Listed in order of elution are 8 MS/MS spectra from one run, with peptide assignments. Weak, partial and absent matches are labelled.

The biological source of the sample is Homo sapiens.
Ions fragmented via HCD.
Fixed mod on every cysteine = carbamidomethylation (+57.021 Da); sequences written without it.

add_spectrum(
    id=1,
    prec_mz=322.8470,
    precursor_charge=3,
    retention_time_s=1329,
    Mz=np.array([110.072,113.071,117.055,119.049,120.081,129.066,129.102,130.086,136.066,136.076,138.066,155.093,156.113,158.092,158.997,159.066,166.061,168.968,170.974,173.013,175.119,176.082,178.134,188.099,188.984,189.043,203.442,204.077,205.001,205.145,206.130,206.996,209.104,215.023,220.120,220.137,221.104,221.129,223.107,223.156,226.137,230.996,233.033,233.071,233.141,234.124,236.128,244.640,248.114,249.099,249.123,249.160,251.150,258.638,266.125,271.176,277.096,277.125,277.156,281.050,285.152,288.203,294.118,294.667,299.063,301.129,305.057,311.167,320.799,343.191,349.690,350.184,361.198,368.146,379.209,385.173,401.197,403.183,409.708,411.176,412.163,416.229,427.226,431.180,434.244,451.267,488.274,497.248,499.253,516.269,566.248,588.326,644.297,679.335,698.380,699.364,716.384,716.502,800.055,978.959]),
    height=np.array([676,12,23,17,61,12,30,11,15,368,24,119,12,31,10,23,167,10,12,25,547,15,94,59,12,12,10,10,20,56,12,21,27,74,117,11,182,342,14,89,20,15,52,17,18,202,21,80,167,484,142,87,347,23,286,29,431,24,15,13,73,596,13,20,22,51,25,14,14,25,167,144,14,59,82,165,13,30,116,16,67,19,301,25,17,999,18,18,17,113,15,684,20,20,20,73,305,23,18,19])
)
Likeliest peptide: LHQHYIR
Estimated confidence: 0.99
Not ruled out: none
Elemental formula: C44H67N15O10; Monoisotopic mass: 965.5195 Da; Observed mass: 965.519 Da
Annotation: 175.119 y_1 +R | 288.203 y_2 +I | 451.267 y_3 +Y | 226.137 y_3^2 | 588.326 y_4 +H | 294.667 y_4^2 | 716.384 y_5 +Q | 427.226 y_6^2 +H | 285.152 y_6^3 | 251.150 b_2 +LH | 379.209 b_3 +Q | 516.269 b_4 +H | 258.638 b_4^2 | 679.335 b_5 +Y | 158.092 y_1-NH3 | 271.176 y_2-NH3 | 434.244 y_3-NH3 | 699.364 y_5-NH3 | 350.184 y_5-NH3^2 | 233.141 b_2-H2O | 361.198 b_3-H2O | 223.156 a_2 | 488.274 a_4 | 249.160 int. YI-CO | 266.125 int. HQ | 277.156 int. YI | 301.129 int. HY | 403.183 int. HQH | 566.248 int. HQHY | 110.072 H immonium | 136.076 Y immonium

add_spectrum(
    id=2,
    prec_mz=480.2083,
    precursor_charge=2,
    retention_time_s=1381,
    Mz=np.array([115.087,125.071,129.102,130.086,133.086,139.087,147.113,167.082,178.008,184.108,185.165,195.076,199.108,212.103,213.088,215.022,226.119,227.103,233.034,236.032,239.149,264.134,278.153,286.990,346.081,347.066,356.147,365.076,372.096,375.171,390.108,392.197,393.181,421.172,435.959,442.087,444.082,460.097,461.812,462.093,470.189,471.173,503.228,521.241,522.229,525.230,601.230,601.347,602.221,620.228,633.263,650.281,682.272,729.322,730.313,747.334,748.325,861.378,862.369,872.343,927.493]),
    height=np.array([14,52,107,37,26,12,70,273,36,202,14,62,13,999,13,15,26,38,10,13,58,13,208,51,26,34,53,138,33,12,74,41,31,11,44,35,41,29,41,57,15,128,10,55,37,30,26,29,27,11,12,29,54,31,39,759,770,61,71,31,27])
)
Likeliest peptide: PN[+0.9840]PEENMK
Estimated confidence: 0.80
Not ruled out: PNPEENMK selected as M+1 (prob. 0.10)
Either deamidation, or the instrument picked a heavier isotope.
Observed mass: 958.402 Da
Annotation, assuming the first: 147.113 y_1 +K | 278.153 y_2 +M | 392.197 y_3 +N | 521.241 y_4 +E | 650.281 y_5 +E | 747.334 y_6 +P | 862.369 y_7 +N[+0.9840] | 213.088 b_2 +PN[+0.9840] | 682.272 b_6 | 129.102 y_1-H2O | 130.086 y_1-NH3 | 375.171 y_3-NH3 | 503.228 y_4-H2O | 729.322 y_6-H2O | 730.313 y_6-NH3 | 195.076 b_2-H2O | 421.172 b_4-H2O | 356.147 int. PEE | 470.189 int. PEEN | 471.173 int. N[+0.9840]PEE | 601.230 int. PEENM

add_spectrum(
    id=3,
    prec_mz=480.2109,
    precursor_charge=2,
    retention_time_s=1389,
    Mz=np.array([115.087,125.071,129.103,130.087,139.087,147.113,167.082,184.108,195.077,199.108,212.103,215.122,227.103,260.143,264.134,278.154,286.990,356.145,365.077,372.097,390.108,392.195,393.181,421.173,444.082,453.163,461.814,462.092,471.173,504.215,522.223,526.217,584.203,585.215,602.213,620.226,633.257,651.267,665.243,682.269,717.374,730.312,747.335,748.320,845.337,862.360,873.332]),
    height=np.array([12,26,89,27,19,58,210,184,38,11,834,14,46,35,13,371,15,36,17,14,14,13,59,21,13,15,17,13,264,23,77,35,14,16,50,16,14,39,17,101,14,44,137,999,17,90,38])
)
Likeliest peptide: PNPEEN[+0.9840]MK
Estimated confidence: 0.99
Not ruled out: none
Elemental formula: C39H62N10O16S; Monoisotopic mass: 958.4066 Da; Observed mass: 958.407 Da
Annotation: 147.113 y_1 +K | 278.154 y_2 +M | 393.181 y_3 +N[+0.9840] | 522.223 y_4 +E | 651.267 y_5 +E | 748.320 y_6 +P | 862.360 y_7 +N | 212.103 b_2 +PN | 682.269 b_6 | 129.103 y_1-H2O | 130.087 y_1-NH3 | 260.143 y_2-H2O | 504.215 y_4-H2O | 633.257 y_5-H2O | 730.312 y_6-H2O | 845.337 y_7-NH3 | 195.077 b_2-NH3 | 421.173 b_4-NH3 | 665.243 b_6-NH3 | 184.108 a_2 | 199.108 int. PE-CO | 227.103 int. PE | 356.145 int. PEE | 471.173 int. PEEN[+0.9840] | 602.213 int. PEEN[+0.9840]M

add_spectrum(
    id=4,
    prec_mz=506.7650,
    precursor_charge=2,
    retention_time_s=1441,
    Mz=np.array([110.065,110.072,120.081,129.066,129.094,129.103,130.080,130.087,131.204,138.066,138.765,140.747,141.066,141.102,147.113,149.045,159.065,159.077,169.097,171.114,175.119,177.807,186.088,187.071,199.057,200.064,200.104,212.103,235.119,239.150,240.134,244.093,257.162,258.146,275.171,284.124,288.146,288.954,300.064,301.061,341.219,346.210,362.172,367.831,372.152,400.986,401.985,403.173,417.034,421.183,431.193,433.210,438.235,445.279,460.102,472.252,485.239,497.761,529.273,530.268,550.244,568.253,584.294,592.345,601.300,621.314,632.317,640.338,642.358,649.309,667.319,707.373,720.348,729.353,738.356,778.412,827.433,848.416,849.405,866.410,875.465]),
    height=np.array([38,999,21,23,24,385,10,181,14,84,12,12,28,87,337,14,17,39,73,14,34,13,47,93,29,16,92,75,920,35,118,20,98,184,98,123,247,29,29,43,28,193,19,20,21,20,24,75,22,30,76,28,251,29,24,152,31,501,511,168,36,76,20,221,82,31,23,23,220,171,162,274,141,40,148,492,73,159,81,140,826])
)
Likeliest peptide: HPADFVAQK
Estimated confidence: 0.99
Not ruled out: none
Elemental formula: C46H69N13O13; Monoisotopic mass: 1011.5138 Da; Observed mass: 1011.515 Da
Annotation: 147.113 y_1 +K | 275.171 y_2 +Q | 346.210 y_3 +A | 445.279 y_4 +V | 592.345 y_5 +F | 707.373 y_6 +D | 778.412 y_7 +A | 875.465 y_8 +P | 438.235 y_8^2 | 235.119 b_2 +HP | 421.183 b_4 +AD | 568.253 b_5 +F | 667.319 b_6 +V | 738.356 b_7 +A | 866.410 b_8 +Q | 129.103 y_1-H2O | 130.087 y_1-NH3 | 257.162 y_2-H2O | 258.146 y_2-NH3 | 288.146 b_3-H2O | 403.173 b_4-H2O | 550.244 b_5-H2O | 649.309 b_6-H2O | 720.348 b_7-H2O | 848.416 b_8-H2O | 497.761 prec-H2O^2 | 141.102 int. PA-CO | 159.077 int. AD-CO | 169.097 int. PA | 171.114 int. VA | 187.071 int. AD | 200.104 int. AQ | 284.124 int. PAD | 362.172 int. DFV | 431.193 int. PADF | 433.210 int. ADFV | 601.300 int. PADFVA | 110.072 H immonium | 120.081 F immonium

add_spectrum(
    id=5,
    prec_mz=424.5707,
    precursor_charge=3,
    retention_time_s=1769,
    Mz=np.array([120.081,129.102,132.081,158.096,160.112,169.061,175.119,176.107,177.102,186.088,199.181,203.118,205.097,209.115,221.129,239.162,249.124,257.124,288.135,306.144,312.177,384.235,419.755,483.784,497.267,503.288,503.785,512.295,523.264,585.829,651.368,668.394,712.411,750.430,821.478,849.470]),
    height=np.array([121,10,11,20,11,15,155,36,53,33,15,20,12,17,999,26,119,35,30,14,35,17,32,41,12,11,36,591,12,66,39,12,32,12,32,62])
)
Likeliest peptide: TFGQAVSLRRH
Estimated confidence: 0.99
Not ruled out: none
Elemental formula: C55H90N20O15; Monoisotopic mass: 1270.6895 Da; Observed mass: 1270.690 Da
Annotation: 312.177 y_2 +RH | 668.394 y_5 +SLR | 384.235 y_6^2 +V | 419.755 y_7^2 +A | 483.784 y_8^2 +Q | 512.295 y_9^2 +G | 585.829 y_10^2 +F | 249.124 b_2 +TF | 306.144 b_3 +G | 651.368 y_5-NH3 | 821.478 y_7-NH3 | 503.288 y_9-H2O^2 | 503.785 y_9-NH3^2 | 288.135 b_3-H2O | 221.129 a_2 | 177.102 int. FG-CO | 186.088 int. GQ | 205.097 int. FG | 257.124 int. GQA | 120.081 F immonium

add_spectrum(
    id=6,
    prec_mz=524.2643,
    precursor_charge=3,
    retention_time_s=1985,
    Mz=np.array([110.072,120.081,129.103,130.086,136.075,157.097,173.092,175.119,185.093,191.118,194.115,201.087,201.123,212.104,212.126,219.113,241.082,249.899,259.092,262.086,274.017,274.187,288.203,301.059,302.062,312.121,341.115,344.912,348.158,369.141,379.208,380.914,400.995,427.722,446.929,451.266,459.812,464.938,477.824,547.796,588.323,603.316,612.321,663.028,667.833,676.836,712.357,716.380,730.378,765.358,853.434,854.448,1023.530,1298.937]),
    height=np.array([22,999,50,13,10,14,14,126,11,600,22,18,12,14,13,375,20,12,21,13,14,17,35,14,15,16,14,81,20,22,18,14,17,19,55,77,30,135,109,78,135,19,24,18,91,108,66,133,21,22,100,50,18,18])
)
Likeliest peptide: FAQ[+0.9840]EAGLHQHYIR
Estimated confidence: 0.99
Not ruled out: none
Elemental formula: C71H103N21O20; Monoisotopic mass: 1569.7688 Da; Observed mass: 1569.771 Da
Annotation: 175.119 y_1 +R | 288.203 y_2 +I | 451.266 y_3 +Y | 588.323 y_4 +H | 716.380 y_5 +Q | 853.434 y_6 +H | 1023.530 y_8 +GL | 547.796 y_9^2 +A | 612.321 y_10^2 +E | 676.836 y_11^2 +Q[+0.9840] | 712.357 y_12^2 +A | 219.113 b_2 +FA | 348.158 b_3 +Q[+0.9840] | 603.316 y_10-H2O^2 | 667.833 y_11-H2O^2 | 191.118 a_2 | 173.092 int. AQ[+0.9840]-CO | 201.087 int. AQ[+0.9840] | 241.082 int. Q[+0.9840]E-H2O | 259.092 int. Q[+0.9840]E | 379.208 int. LHQ | 110.072 H immonium | 120.081 F immonium | 136.075 Y immonium

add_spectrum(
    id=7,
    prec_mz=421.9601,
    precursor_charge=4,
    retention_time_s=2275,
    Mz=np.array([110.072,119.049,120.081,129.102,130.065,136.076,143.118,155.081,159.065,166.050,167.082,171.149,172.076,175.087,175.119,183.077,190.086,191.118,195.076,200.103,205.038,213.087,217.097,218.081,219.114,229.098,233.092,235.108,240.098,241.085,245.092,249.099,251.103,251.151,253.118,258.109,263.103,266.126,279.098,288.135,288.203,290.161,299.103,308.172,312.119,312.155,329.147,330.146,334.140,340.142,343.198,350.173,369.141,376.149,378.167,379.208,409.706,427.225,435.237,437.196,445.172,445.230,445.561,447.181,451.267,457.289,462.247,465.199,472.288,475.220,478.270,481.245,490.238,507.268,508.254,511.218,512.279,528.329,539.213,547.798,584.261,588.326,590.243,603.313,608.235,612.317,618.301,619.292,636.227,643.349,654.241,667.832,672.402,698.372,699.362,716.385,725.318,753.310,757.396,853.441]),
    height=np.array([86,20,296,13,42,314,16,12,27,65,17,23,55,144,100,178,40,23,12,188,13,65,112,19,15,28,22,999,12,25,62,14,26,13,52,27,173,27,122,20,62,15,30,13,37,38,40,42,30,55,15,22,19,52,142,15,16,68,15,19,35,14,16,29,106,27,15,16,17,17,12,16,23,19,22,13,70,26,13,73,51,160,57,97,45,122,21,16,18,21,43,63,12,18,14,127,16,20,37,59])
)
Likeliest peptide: DFAQEAGLHQHYIR
Estimated confidence: 0.99
Not ruled out: none
Elemental formula: C75H109N23O22; Monoisotopic mass: 1683.8118 Da; Observed mass: 1683.811 Da
Annotation: 175.119 y_1 +R | 288.203 y_2 +I | 451.267 y_3 +Y | 588.326 y_4 +H | 716.385 y_5 +Q | 853.441 y_6 +H | 427.225 y_6^2 | 512.279 y_8^2 +GL | 547.798 y_9^2 +A | 612.317 y_10^2 +E | 263.103 b_2 +DF | 334.140 b_3 +A | 699.362 y_5-NH3 | 603.313 y_10-H2O^2 | 667.832 y_11-NH3^2 | 245.092 b_2-H2O | 445.172 b_4-NH3 | 235.108 a_2 | 191.118 int. FA-CO | 200.103 int. AQ | 219.114 int. FA | 240.098 int. QE-H2O | 251.151 int. LH | 258.109 int. QE | 266.126 int. HQ | 308.172 int. GLH | 329.147 int. AQE | 379.208 int. LHQ | 110.072 H immonium | 120.081 F immonium | 136.076 Y immonium

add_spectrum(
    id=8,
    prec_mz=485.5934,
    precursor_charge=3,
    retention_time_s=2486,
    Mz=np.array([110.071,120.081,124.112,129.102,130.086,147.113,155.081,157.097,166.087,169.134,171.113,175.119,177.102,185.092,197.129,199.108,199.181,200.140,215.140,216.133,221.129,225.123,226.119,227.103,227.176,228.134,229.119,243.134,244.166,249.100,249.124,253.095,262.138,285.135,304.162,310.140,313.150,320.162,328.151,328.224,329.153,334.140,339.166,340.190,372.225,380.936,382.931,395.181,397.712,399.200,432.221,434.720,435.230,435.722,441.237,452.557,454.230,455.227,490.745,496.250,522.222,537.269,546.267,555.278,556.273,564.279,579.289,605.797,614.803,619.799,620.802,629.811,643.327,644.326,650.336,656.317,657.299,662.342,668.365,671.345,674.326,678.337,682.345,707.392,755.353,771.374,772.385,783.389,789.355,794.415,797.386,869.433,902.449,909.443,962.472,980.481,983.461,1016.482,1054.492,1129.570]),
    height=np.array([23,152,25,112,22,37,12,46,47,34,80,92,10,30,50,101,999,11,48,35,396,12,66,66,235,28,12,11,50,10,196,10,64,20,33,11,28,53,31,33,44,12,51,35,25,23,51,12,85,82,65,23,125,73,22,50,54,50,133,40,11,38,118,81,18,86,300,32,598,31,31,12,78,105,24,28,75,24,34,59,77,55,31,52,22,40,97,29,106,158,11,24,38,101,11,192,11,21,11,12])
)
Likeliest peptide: LITFADSKFQER
Estimated confidence: 0.99
Not ruled out: none
Elemental formula: C66H103N17O20; Monoisotopic mass: 1453.7565 Da; Observed mass: 1453.758 Da
Annotation: 175.119 y_1 +R | 304.162 y_2 +E | 432.221 y_3 +Q | 579.289 y_4 +F | 707.392 y_5 +K | 794.415 y_6 +S | 397.712 y_6^2 | 909.443 y_7 +D | 455.227 y_7^2 | 980.481 y_8 +A | 490.745 y_8^2 | 564.279 y_9^2 +F | 614.803 y_10^2 +T | 671.345 y_11^2 +I | 227.176 b_2 +LI | 328.224 b_3 +T | 962.472 y_8-H2O | 555.278 y_9-H2O^2 | 605.797 y_10-H2O^2 | 662.342 y_11-H2O^2 | 199.181 a_2 | 197.129 int. IT-H2O | 215.140 int. IT | 216.133 int. SK | 221.129 int. TF-CO | 249.124 int. TF | 320.162 int. TFA | 334.140 int. FAD | 120.081 F immonium